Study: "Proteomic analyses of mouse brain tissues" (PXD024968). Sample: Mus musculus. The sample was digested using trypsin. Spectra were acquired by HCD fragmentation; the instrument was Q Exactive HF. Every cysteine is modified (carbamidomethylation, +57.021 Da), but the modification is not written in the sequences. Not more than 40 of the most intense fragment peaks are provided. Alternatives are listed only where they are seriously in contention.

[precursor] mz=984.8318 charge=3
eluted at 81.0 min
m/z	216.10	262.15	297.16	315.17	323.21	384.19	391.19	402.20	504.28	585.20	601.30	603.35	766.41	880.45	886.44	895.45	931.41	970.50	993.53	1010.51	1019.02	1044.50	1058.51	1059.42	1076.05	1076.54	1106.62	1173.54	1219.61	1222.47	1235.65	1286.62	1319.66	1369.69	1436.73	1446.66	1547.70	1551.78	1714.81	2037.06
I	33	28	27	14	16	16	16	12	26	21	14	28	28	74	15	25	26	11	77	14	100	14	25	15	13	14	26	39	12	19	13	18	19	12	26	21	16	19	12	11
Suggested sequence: NTVSLTWNPPKYDGGSEIINYVLESR - 99%
Calculated monoisotopic mass: 2951.4665 Da | Backbone bonds with an ion: 19 of 25 | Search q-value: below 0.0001 | Protein: Titin (Ttn, A2ASS6) | Location: 18520-18545 | Organism: Mus musculus | Measured neutral mass: 2951.474 Da | Order taken from the database: N1-T2, T6-W7, P10-K11, G14-S16, S25-R26
Labelled peaks: 216.10 is b(2), 262.15 is y(2), 297.16 is b(3)-H2O, 315.17 is b(3), 323.21 is int. PPK, 384.19 is b(4)-H2O, 391.19 is y(3), 402.20 is b(4), 504.28 is y(4), 601.30 is int. PPKYD, 603.35 is y(5), 766.41 is y(6), 880.45 is y(7), 970.50 is y(17)(2+), 993.53 is y(8), 1010.51 is y(18)-NH3(2+), 1019.02 is y(18)(2+), 1076.05 is y(19)(2+), 1106.62 is y(9), 1219.61 is y(21)(2+), 1235.65 is y(10), 1319.66 is y(23)(2+), 1436.73 is y(13), 1551.78 is y(14), 1714.81 is y(15), 2037.06 is y(18)